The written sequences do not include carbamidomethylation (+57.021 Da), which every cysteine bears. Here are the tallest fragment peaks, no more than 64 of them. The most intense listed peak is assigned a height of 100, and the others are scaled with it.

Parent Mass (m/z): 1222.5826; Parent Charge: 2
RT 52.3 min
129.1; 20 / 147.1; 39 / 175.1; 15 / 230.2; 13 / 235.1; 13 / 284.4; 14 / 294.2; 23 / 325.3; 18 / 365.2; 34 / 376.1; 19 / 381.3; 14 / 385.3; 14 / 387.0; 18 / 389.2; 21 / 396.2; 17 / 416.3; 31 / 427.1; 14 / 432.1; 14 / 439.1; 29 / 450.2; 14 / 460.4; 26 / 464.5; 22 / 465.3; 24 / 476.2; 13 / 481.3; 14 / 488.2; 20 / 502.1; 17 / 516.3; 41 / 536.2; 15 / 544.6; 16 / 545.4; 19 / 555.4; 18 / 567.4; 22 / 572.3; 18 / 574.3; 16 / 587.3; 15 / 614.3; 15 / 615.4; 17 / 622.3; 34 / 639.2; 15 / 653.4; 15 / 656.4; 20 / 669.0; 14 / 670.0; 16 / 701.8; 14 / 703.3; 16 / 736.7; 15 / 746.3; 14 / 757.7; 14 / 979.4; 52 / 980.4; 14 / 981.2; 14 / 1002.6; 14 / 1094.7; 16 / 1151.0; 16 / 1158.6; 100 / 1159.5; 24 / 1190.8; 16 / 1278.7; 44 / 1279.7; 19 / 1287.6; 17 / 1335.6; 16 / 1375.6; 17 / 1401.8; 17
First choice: AGSNM(ox)LLIGVHGPTTPCEEVSMK (90%)
Elemental formula: C102H170N28O35S3
Calculated monoisotopic mass: 2443.1546 Da
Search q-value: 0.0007
From protein: Filamin-B (FLNB, O75369)
Position in protein: 2540-2562
Protein's organism: Homo sapiens
Observed mass: 2443.151 Da
Residues whose order the peaks leave open: A1-G2, S3-L7, I8-H11, P13-T15, P16-E19, S21-M22
Fragment ions: 147.1 is y1 | 365.2 is y3 | 464.5 is y4 | 979.4 is y8 | 1278.7 is y11 | 1335.6 is y12 | 1158.6 is y21++ | 129.1 is b2 | 703.3 is b7 | 460.4 is b5-NH3 | 572.3 is b6-H2O | 980.4 is y8 13C | 1279.7 is y11 13C

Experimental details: Organism(s): Homo sapiens. Digestion: trypsin. These are HCD spectra acquired on Q Exactive HF. MS2 resolution: low (0.5 m/z tolerance).